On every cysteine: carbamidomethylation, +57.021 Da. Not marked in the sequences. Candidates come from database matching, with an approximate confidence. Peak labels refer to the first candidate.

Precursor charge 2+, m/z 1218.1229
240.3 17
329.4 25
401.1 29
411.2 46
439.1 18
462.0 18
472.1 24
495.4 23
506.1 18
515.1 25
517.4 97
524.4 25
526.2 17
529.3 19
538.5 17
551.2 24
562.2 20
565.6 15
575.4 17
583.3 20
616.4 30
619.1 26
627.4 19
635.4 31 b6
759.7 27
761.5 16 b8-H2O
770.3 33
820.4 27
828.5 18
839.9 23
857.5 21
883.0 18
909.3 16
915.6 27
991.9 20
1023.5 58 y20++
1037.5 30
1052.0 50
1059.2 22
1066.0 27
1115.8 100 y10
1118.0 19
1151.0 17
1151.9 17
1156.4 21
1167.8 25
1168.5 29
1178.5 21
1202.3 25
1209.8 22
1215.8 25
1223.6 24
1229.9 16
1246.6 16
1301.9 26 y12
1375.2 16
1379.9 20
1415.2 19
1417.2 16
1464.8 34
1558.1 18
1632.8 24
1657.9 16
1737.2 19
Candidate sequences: {"YGVAPFGSGANLSVGPM[Oxidation]TNPTLLR": "high"}
Modifications: oxidation on M17 | Chemical formula: C108H171N29O33S | Monoisotopic mass: 2434.2315 Da | Precursor mass error: -0.1 ppm | Matched intensity: 14% | Source protein: Endoglucanase, putative (DR_0229, Q9RXS7) | Protein positions: 270-293 | Taxon: Deinococcus radiodurans | Neutral mass: 2434.231 Da | Order not fixed by the main ion series: Y1-A4, P5-F6, G7-L12, S13-V14, G15-R24

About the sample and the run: Proteolysis: trypsin. The technique used to fragment the peptides was HCD. Fragment tolerance: 0.5 m/z.